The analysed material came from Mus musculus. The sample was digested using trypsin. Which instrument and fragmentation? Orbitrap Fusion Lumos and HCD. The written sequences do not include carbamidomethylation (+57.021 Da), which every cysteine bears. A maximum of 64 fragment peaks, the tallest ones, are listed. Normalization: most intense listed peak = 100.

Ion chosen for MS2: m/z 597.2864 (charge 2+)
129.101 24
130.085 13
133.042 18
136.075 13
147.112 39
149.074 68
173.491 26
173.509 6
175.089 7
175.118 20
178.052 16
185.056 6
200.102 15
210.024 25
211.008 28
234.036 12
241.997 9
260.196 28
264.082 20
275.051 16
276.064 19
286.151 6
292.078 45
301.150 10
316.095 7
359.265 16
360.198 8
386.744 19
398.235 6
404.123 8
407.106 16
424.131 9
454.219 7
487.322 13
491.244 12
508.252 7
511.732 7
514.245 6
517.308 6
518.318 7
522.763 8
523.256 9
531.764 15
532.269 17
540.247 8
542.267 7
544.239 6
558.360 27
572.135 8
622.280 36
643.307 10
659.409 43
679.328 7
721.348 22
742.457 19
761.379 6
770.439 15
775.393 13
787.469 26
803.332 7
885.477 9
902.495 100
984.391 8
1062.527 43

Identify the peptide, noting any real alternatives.
MCDQTAQVLK (99%)

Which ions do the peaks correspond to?
- 129.101: y1-H2O
- 130.085: y1-NH3
- 133.042: C(cam) immonium
- 147.112: y1
- 200.102: int. AQ
- 260.196: y2
- 264.082: a2
- 276.064: int. CD
- 292.078: b2
- 301.150: int. QTA
- 359.265: y3
- 404.123: int. CDQ
- 407.106: b3
- 487.322: y4
- 522.763: y9-H2O^2
- 523.256: y9-NH3^2
- 531.764: y9^2
- 532.269: y9^2+i
- 558.360: y5
- 659.409: y6
- 770.439: y7-NH3
- 787.469: y7
- 885.477: y8-NH3
- 902.495: y8
- 1062.527: y9

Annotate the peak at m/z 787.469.
The peak at m/z 787.469 is assigned to y7, which represents the last 7 residues (QTAQVLK), charge 1+.

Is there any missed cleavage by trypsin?
No missed sites.